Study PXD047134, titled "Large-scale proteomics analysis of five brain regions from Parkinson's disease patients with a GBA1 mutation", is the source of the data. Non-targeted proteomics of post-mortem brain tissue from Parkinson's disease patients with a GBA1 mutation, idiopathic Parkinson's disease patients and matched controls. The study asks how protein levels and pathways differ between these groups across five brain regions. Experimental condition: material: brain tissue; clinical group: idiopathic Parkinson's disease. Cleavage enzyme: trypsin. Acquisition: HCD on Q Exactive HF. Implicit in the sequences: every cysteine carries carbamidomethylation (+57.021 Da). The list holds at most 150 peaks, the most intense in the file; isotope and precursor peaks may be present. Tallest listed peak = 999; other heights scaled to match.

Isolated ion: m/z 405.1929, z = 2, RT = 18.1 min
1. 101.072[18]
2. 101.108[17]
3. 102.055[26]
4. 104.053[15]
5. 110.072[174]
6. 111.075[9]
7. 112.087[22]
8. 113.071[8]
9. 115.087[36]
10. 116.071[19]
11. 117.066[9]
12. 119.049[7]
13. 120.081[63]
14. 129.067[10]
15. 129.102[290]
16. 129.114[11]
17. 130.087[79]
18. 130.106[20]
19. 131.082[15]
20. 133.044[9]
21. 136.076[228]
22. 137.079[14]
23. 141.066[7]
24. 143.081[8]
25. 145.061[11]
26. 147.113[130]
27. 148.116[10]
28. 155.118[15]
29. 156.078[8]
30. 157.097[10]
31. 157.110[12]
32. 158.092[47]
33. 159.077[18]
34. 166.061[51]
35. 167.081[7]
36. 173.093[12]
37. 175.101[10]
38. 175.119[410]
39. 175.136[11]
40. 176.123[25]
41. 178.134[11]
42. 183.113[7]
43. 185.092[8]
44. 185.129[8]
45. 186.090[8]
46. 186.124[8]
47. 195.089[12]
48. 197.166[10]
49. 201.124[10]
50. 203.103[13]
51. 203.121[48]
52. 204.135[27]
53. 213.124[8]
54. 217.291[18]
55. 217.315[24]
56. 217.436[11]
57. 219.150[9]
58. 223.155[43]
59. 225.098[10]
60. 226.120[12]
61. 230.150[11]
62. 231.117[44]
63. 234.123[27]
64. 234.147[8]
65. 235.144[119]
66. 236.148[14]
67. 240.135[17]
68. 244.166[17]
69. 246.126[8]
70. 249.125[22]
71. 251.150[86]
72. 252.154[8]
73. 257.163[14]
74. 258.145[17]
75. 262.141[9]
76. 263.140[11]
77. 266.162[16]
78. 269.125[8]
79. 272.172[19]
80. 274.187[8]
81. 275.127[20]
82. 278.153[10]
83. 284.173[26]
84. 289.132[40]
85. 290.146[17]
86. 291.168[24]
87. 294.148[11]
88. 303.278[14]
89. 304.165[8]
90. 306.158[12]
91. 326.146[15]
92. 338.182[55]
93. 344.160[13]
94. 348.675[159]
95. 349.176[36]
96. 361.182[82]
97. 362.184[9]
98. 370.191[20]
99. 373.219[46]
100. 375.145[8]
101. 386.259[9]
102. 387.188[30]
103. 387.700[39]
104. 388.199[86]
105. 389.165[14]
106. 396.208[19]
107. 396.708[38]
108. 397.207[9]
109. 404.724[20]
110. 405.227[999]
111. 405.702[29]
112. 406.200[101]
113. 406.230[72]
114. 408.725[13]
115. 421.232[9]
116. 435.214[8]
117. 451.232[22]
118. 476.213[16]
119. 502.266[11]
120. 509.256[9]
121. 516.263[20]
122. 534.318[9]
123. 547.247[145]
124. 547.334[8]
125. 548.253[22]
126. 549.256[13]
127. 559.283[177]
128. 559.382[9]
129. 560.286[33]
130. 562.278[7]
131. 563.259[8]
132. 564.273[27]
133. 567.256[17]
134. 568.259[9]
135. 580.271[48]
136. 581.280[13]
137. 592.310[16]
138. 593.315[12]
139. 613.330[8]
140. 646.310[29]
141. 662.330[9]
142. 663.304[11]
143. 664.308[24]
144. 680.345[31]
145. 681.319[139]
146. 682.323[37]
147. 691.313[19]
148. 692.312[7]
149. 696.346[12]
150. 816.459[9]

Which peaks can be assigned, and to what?
y1 +R 175.119; y2 +E 304.165; y3 +G 361.182; y4 +D 476.213; y5 +A 547.247; y6 +V 646.310; b2 +YV 263.140; y1-H2O 157.110; y1-NH3 158.092; y3-NH3 344.160; a2 235.144; immonium E 102.055; immonium R-NH3 112.087; immonium R 129.114; immonium Y 136.076; immonium Y isotope 137.079; y1 isotope 176.123; a2 isotope 236.148; y3 isotope 362.184; y5 isotope 548.253; y5 2nd isotope 549.256

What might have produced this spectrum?
YVADGER (99%)